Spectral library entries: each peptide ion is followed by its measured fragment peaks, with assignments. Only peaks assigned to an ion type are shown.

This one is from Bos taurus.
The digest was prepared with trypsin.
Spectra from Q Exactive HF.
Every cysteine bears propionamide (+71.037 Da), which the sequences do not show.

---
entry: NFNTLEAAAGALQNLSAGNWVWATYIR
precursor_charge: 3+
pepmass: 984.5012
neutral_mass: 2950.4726
peak_list:
- [215.141, 12, "internal-TL"]
- [216.098, 16, "internal-NT"]
- [228.135, 19, "internal-NL"]
- [234.123, 29, "a2"]
- [242.150, 16, "internal-LQ"]
- [262.119, 24, "b2"]
- [288.204, 24, "y2"]
- [451.266, 26, "y3"]
- [459.204, 21, "b4-H2O"]
- [552.320, 30, "y4"]
- [572.282, 13, "b5-H2O"]
- [623.352, 50, "y5"]
- [809.430, 100, "y6"]
- [861.402, 31, "b8"]
- [908.495, 52, "y7"]
- [1094.562, 37, "y8"]
- [1208.619, 25, "y9"]
- [1265.642, 78, "y10"]
- [1336.681, 42, "y11"]
- [1423.688, 65, "y12"]
Reliability: confident

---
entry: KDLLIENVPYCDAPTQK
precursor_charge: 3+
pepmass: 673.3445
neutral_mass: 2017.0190
peak_list:
- [244.126, 28, "b2"]
- [455.254, 29, "y4-H2O"]
- [473.273, 57, "y4"]
- [544.305, 26, "y5"]
- [547.253, 91, "y9++"]
- [583.377, 34, "b5"]
- [809.435, 29, "b7-NH3"]
- [826.461, 84, "b7"]
- [833.382, 56, "y7"]
- [925.535, 56, "b8"]
- [996.450, 35, "y8"]
- [1093.496, 100, "y9"]
Reliability: confident

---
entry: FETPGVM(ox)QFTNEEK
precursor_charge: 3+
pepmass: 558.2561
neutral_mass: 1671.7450
peak_list:
- [120.081, 100, "F immonium"]
- [129.102, 32, "y1-H2O"]
- [147.113, 27, "y1"]
- [155.081, 7, "internal-PG"]
- [231.096, 11, "internal-ET"]
- [249.123, 39, "a2"]
- [254.150, 14, "internal-PGV"]
- [258.145, 14, "y2-H2O"]
- [276.157, 15, "y2"]
- [277.118, 31, "b2"]
- [378.164, 11, "b3"]
- [519.239, 15, "y4"]
- [532.245, 9, "b5"]
- [613.300, 25, "b6-H2O"]
- [620.285, 34, "y5"]
- [631.307, 19, "b6"]
- [648.304, 19, "y11++"]
- [767.356, 31, "y6"]
- [878.389, 27, "y7-NH3"]
- [895.413, 13, "y7"]
Reliability: confident

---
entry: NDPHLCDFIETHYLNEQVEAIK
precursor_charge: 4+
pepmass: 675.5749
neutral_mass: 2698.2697
peak_list:
- [202.082, 48, "a2"]
- [213.050, 14, "b2-NH3"]
- [229.118, 14, "internal-VE"]
- [230.078, 49, "b2"]
- [235.120, 77, "internal-PH"]
- [239.113, 20, "internal-TH"]
- [260.197, 26, "y2"]
- [300.157, 27, "internal-VEA"]
- [331.233, 55, "y3"]
- [350.148, 14, "internal-DPH"]
- [368.158, 15, "internal-ETH"]
- [442.268, 13, "y4-H2O"]
- [460.276, 76, "y4"]
- [464.187, 13, "b4"]
- [531.218, 15, "internal-ETHY"]
- [559.346, 100, "y5"]
- [577.272, 11, "b5"]
- [637.274, 50, "internal-PHLCD"]
- [670.380, 14, "y6-NH3"]
- [672.347, 29, "y11++"]
- [687.403, 27, "y6"]
- [714.328, 21, "b17+++"]
- [722.873, 30, "y12++"]
- [778.393, 28, "y13-H2O++"]
- [784.349, 28, "internal-PHLCDF"]
- [787.391, 36, "y13++"]
- [791.722, 13, "y19+++"]
- [792.055, 21, "y19+++ iso1"]
- [816.448, 22, "y7"]
- [824.078, 37, "y20+++"]
- [828.875, 13, "b13++"]
- [835.425, 14, "y14-NH3++"]
- [843.934, 34, "y14++"]
- [849.321, 28, "b7-NH3"]
- [866.346, 24, "b7"]
- [930.487, 41, "y8"]
- [996.401, 24, "b8-NH3"]
- [1013.417, 29, "b8"]
- [1043.561, 44, "y9"]
- [1061.998, 25, "y17++"]
- [1118.556, 20, "y18++"]
- [1206.629, 45, "y10"]
Reliability: confident